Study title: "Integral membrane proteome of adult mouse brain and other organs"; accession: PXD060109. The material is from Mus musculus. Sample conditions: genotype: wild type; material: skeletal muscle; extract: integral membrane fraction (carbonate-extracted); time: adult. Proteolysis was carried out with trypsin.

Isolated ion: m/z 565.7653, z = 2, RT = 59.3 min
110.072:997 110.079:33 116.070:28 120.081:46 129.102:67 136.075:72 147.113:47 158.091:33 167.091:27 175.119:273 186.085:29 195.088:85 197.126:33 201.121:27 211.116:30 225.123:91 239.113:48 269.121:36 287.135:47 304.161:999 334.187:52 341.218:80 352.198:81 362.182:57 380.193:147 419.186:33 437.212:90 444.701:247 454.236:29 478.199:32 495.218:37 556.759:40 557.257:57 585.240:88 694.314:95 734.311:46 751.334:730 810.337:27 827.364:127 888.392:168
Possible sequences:
1) (+27.99)-ITHGQFDER (highly likely, 90%)
Error: +0.7 ppm
Explained intensity: 87%
Protein's organism: Mus musculus
Precursor neutral mass: 1129.516 Da
Explained peaks: {"y1 +R": 175.12, "y2 +E": 304.16, "y3 +D": 419.19, "y5 +QF": 694.31, "y6 +G": 751.33, "y7 +H": 888.39, "y7^2": 444.70, "y8^2 +T": 495.22, "b3 +(+27.99)-ITH": 380.19, "b4 +G": 437.21, "b7 +QFD": 827.36, "y1-NH3": 158.09, "y2-NH3": 287.14, "y6-NH3": 734.31, "b2-H2O": 225.12, "b3-H2O": 362.18, "b7-NH3": 810.34, "a3": 352.20, "precursor-H2O^2": 556.76, "internal HG-CO": 167.09, "internal GQ": 186.09, "internal HG": 195.09, "internal TH-CO": 211.12, "internal TH": 239.11, "imm(H)": 110.07, "imm(F)": 120.08}